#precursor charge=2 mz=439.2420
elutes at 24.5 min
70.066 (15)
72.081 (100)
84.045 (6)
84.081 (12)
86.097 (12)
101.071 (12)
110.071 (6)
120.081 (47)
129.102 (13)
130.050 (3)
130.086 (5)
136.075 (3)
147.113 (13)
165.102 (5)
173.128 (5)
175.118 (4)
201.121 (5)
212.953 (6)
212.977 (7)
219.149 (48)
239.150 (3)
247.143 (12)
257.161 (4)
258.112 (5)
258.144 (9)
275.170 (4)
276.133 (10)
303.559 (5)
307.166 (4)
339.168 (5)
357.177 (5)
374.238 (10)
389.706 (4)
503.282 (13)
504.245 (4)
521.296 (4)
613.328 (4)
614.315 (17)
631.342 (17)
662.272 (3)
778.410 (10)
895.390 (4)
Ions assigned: y1 +K = 147.11, y2 +Q = 275.17, y3 +V = 374.24, y4 +E = 503.28, y5 +Q = 631.34, y6 +F = 778.41, y6^2 = 389.71, b2 +VF = 247.14, b4 +QE = 504.25, y1-18 = 129.10, y1-17 = 130.09, y2-18 = 257.16, y2-17 = 258.14, y5-18 = 613.33, y5-17 = 614.32, y5-18^2 = 307.17, a2 = 219.15, int. FQ = 276.13, int. QEV-18 = 339.17, int. QEV = 357.18, Imm-V = 72.08, Imm-E-18 = 84.05, Imm-K-17 = 84.08, Imm-Q = 101.07, Imm-F = 120.08
ID: VFQEVQK
Confidence: 0.99
Modified residues: none
Elemental formula: C40H64N10O12
Calculated monoisotopic mass: 876.4705 Da
Explained intensity: 80%
Bonds covered: 6 of 6
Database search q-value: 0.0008
Observed mass: 876.469 Da
Stretches of unproven order: none

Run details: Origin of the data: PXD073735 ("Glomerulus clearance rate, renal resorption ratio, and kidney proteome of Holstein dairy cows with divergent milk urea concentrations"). The sample comes from Bos taurus. Experimental condition: strain: German Holstein; material: kidney cortex and medulla; medium: total mixed ration, 15% crude protein. The protease used was trypsin. Acquisition instrument: Q Exactive HF.